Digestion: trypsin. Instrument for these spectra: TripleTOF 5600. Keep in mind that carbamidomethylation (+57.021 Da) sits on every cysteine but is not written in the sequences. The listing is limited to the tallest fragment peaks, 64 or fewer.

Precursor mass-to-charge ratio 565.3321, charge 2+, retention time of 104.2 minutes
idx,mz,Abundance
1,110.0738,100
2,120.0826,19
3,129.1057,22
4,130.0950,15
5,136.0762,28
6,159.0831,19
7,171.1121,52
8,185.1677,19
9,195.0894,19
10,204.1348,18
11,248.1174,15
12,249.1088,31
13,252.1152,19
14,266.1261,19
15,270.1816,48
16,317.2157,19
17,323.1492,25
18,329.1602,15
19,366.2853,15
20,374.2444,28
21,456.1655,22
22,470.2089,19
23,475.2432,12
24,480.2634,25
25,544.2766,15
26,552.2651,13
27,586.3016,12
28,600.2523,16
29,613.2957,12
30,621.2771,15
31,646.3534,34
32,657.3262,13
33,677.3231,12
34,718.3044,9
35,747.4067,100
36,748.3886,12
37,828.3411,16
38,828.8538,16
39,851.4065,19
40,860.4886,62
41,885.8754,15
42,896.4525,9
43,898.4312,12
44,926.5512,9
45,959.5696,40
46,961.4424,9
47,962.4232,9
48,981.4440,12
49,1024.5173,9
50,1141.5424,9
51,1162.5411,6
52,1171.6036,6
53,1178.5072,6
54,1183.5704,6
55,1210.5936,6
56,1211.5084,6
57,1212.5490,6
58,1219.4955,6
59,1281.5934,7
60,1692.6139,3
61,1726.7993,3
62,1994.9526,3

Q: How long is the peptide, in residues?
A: Number of residues: 13.

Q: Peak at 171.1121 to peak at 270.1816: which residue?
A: A difference of 99.0695 is observed; it matches valine (V), residue mass 99.0684.

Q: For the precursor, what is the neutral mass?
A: It is 1128.650 Da, since (m/z − 1.00728) × 2 gives that value.

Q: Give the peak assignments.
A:
y2 +GK	204.13
y3 +I	317.22
y4 +G	374.24
y8	646.35
y9 +T	747.41
y10 +I	860.49
y11 +V	959.57
b2 +VA	171.11
b3 +V	270.18

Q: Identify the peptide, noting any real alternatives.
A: {"VAVITGGASGIGK": 0.98}

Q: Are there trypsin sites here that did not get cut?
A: No missed cleavages.

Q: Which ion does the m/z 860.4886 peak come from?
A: The annotation at m/z 860.4886 is y10, which stands for the last 10 residues (ITGGASGIGK), charge 1+.

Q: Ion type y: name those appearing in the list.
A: y2, y3, y4, y8, y9, y10 and y11.

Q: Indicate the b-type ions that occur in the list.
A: b2 and b3.